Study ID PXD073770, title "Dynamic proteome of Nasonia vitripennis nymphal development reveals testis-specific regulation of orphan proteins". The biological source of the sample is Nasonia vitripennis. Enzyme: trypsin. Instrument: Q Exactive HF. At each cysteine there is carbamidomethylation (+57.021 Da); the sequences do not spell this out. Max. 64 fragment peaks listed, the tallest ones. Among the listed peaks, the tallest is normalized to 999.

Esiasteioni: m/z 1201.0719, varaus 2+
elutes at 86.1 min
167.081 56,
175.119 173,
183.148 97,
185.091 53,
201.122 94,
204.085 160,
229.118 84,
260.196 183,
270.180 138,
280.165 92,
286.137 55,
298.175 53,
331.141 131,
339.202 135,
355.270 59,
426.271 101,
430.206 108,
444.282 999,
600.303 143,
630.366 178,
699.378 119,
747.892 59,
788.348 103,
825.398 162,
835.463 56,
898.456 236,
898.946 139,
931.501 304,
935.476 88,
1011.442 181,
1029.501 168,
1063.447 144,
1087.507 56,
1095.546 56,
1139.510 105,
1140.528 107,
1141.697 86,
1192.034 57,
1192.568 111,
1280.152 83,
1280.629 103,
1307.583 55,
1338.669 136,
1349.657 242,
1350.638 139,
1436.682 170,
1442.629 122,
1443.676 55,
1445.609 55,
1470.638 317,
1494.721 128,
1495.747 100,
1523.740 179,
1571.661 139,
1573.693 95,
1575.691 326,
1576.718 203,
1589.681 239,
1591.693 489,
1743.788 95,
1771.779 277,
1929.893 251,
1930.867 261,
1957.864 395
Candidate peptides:
#1 VEDFDWDRPFYPGFWPSLK [0.99]
PTMs: none; Formula: C118H153N25O30; Calculated mass: 2400.1215 Da; Precursor mass error: +3.2 ppm; Explained intensity: 40%; Backbone bonds with an ion: 10 of 18; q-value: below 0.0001; Order taken from the database: V1-E2, F4-D5, W6-D7, P9-F10, P12-F14, P16-S17, L18-K19
Peak annotations: y2 260.196 | y4 444.282 | y5 630.366 | y8 931.501 | y11 1338.669 | y12^2 747.892 | y14^2 898.456 | y16^2 1029.501 | b2 229.118 | b8 1063.447 | b10 1307.583 | b11 1470.638 | b14 1771.779 | b15 1957.864 | y4-H2O 426.271 | a2 201.122 | a14 1743.788 | precursor-NH3^2 1192.568 | int PSL-H2O 280.165 | int PSL 298.175